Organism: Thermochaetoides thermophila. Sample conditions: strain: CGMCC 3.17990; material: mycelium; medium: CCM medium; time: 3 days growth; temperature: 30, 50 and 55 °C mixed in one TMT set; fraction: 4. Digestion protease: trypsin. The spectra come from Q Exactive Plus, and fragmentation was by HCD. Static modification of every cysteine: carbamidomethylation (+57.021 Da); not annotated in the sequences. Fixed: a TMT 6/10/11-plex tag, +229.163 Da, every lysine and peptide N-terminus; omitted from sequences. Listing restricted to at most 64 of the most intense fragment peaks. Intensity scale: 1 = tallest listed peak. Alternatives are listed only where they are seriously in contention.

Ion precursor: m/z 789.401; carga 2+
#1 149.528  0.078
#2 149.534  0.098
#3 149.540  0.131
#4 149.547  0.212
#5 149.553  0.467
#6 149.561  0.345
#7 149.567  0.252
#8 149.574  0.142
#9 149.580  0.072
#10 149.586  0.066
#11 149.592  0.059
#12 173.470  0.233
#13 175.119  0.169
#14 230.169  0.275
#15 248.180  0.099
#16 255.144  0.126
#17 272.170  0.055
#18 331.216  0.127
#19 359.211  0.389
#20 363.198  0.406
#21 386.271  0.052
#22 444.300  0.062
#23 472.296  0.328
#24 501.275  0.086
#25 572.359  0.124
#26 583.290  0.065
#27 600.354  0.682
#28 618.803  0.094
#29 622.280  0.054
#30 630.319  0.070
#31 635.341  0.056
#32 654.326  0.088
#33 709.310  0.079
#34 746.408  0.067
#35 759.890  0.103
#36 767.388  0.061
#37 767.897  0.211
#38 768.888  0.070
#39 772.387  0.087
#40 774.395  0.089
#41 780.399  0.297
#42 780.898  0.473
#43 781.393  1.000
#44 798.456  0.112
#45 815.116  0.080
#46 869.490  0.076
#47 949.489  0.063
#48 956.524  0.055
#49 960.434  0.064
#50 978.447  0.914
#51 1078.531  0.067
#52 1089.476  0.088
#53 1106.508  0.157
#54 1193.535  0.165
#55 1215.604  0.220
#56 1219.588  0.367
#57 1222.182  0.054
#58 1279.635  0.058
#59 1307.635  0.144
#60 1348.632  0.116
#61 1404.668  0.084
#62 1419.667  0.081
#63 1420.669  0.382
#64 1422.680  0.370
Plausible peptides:
- ELQPTASGSDSTR 99%
PTMs: only the fixed ones
Matched intensity: 47%
From protein: DUF6590 domain-containing protein (CTHT_0011420, G0S0V9)
Organism: Chaetomium thermophilum
Neutral mass: 1576.787 Da
Fragment matches:
  175.119 y1
  230.169 tag ion
  331.216 a1
  359.211 b1
  363.198 y3
  444.300 a2
  472.296 b2
  572.359 a3
  600.354 b3
  622.280 y6
  709.310 y7
  780.399 precursor-18(2+)
  780.898 precursor-18(2+) isotope
  798.456 b5
  869.490 b6
  956.524 b7
  960.434 y10-18
  978.447 y10
  1089.476 y11-17
  1106.508 y11
  1215.604 b10
  1219.588 y12